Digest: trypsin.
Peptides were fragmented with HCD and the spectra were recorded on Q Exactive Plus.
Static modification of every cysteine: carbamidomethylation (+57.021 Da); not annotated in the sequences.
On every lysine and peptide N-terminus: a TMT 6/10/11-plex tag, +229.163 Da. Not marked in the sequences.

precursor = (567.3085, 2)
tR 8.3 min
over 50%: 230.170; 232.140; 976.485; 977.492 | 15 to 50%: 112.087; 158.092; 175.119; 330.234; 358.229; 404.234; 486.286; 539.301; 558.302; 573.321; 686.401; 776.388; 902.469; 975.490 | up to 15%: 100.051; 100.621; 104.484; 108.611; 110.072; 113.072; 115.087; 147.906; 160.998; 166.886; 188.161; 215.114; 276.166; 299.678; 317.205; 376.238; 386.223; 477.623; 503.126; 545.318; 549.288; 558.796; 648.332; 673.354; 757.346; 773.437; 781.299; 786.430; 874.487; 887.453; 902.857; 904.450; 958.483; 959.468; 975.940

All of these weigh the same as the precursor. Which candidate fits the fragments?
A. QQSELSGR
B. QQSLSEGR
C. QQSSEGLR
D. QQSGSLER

Which one? B, QQSLSEGR. The b and y ions that match come to 8 for A, 10 for B, 6 for C and 6 for D.

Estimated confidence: 99%
Peak labels: {"175.12": "y1", "232.14": "y2", "648.33": "y6", "776.39": "y7", "358.23": "b1", "486.29": "b2", "573.32": "b3", "686.40": "b4", "773.44": "b5", "902.47": "b6", "158.09": "y1-NH3", "215.11": "y2-NH3", "330.23": "a1", "545.32": "a3", "874.49": "a6", "558.30": "precursor-H2O++", "558.80": "precursor-NH3++", "112.09": "immonium R-NH3", "230.17": "tag ion"}